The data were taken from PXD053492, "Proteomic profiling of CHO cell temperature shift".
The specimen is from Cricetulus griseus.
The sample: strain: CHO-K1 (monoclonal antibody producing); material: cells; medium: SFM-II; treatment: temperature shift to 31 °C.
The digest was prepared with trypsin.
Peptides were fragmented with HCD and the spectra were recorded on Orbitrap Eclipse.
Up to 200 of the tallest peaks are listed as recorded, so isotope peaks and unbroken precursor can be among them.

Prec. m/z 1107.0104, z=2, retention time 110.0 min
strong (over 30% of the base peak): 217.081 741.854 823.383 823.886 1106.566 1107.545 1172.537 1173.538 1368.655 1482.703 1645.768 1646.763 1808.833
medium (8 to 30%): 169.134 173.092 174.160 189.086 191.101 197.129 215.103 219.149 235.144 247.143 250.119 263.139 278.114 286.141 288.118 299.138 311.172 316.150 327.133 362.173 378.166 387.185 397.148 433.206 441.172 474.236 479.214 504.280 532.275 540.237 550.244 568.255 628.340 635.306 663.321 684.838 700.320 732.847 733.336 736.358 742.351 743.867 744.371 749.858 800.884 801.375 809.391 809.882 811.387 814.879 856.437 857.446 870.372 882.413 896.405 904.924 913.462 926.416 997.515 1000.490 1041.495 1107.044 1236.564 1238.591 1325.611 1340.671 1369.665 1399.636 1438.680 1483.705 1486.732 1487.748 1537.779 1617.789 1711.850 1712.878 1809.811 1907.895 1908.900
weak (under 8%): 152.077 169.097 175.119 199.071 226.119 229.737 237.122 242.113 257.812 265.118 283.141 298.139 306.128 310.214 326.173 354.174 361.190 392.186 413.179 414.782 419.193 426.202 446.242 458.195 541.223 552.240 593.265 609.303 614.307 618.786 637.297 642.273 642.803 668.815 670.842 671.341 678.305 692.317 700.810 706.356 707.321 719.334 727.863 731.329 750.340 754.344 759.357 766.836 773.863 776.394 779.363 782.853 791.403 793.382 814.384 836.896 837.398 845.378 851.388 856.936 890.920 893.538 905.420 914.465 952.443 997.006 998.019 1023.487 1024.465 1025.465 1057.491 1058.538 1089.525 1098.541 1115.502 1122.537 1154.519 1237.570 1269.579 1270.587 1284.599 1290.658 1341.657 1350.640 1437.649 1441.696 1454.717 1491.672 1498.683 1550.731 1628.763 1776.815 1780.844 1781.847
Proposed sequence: FVDGLMIHSGDPVNYYVDTA
ID confidence: almost certain
Bonds covered: 17 of 19
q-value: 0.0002
Peptide ends: one end was not made by the enzyme
Order taken from the database: F1-V2, T19-A20
Identified fragments: internal PV-CO (169.134) | y_2-H2O+ (173.092) | internal DT-CO (189.086) | y_2+ (191.101) | internal PV (197.129) | internal DT-H2O (199.071) | internal VD (215.103) | internal DT (217.081) | a_2+ (219.149) | internal YV-CO (235.144) | b_2+ (247.143) | internal NY-CO (250.119) | internal YV (263.139) | internal NY (278.114) | internal DGL (286.141) | y_3-H2O+ (288.118) | internal VDT-H2O (298.139) | internal YY-CO (299.138) | y_3+ (306.128) | internal PVN (311.172) | internal VDT (316.150) | internal YY (327.133) | b_3+ (362.173) | internal YVD (378.166) | y_4-H2O+ (387.185) | internal HSGD (397.148) | b_4+ (419.193) | internal YYV (426.202) | internal NYY (441.172) | internal PVNY (474.236) | internal YVDT (479.214) | a_5+ (504.280) | b_5+ (532.275) | y_5-H2O+ (550.244) | y_5+ (568.255) | b_12++ (635.306) | internal PVNYY (637.297) | b_6+ (663.321) | b_13++ (684.838) | y_6+ (731.329) | b_14-H2O++ (732.847) | b_14-NH3++ (733.336) | b_14++ (741.854) | b_14++ isotope (742.351) | b_7+ (776.394) | b_15-H2O++ (814.384) | b_15-NH3++ (814.879) | b_15++ (823.383) | b_15++ isotope (823.886) | y_7+ (845.378) | b_16-NH3++ (896.405) | b_16++ (904.924) | b_16++ isotope (905.420) | b_8+ (913.462) | b_8+ isotope (914.465) | y_17++ (926.416) | b_9+ (1000.490) | y_9-H2O+ (1023.487) | y_9-NH3+ (1024.465) | y_9-NH3+ isotope (1025.465) | y_9+ (1041.495) | b_10+ (1057.491) | b_11-H2O+ (1154.519) | b_11+ (1172.537) | b_11+ isotope (1173.538) | b_12+ (1269.579) | b_12+ isotope (1270.587) | a_13+ (1340.671) | b_13-H2O+ (1350.640) | b_13+ (1368.655) | b_13+ isotope (1369.665) | y_13+ (1437.649) | b_14+ (1482.703) | b_14+ isotope (1483.705) | y_14+ (1550.731) | b_15-NH3+ (1628.763) | b_15+ (1645.768) | b_15+ isotope (1646.763) | y_16-H2O+ (1776.815) | a_16+ (1780.844) | a_16+ isotope (1781.847) | b_16+ (1808.833) | b_17+ (1907.895) | b_17+ isotope (1908.900)